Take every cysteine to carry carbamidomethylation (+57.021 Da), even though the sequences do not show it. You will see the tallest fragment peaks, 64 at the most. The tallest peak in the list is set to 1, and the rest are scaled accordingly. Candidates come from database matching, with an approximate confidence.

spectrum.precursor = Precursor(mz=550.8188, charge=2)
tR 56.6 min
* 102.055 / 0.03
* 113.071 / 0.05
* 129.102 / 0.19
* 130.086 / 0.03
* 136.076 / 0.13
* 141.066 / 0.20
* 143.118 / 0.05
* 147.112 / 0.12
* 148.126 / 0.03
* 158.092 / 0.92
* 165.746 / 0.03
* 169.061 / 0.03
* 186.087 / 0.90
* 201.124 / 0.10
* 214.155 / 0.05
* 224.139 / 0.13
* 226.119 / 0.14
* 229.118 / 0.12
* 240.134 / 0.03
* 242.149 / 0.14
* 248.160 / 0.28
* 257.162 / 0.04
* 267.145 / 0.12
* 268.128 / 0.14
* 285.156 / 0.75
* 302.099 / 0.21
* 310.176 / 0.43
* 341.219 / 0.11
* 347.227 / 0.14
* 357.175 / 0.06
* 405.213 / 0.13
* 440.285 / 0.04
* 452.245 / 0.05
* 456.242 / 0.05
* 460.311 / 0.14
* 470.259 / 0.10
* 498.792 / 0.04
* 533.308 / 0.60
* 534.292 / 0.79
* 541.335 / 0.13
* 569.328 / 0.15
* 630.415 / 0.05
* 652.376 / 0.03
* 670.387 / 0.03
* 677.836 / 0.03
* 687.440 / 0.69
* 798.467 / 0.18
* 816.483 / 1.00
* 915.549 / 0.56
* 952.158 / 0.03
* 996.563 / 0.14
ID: NAVEGGILVTK
Posterior probability: 0.99
PTMs: none; Elemental formula: C48H85N13O16; Share of listed intensity explained: 63%; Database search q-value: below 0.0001; Protein match: Pyruvate kinase (BSQ49_06445, A0A3Q8CXL4); Organism: Liquorilactobacillus hordei; Residues whose order the peaks leave open: N1-A2, G6-I7
Peak identities: 102.06 = immonium E, 129.10 = y1-H2O, 130.09 = y1-NH3, 147.11 = y1, 158.09 = a2, 169.06 = b2-NH3, 186.09 = b2, 201.12 = internal VT, 229.12 = internal VE, 248.16 = y2, 257.16 = a3, 267.15 = b3-H2O, 268.13 = b3-NH3, 285.16 = b3, 341.22 = internal GGIL, 347.23 = y3, 357.18 = internal AVEG, 460.31 = y4, 630.42 = y6, 687.44 = y7, 798.47 = y8-H2O, 816.48 = y8, 915.55 = y9

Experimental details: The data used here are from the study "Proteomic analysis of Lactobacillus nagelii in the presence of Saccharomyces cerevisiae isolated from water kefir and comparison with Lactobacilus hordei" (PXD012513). The sample: organism: Liquorilactobacillus hordei; strain: TMW 1.1822; material: whole culture cells; treatment: none (single culture); time: 10 hour; medium: water kefir medium. Protein cleavage by trypsin. Peptides were fragmented with HCD and the spectra were recorded on Q Exactive HF.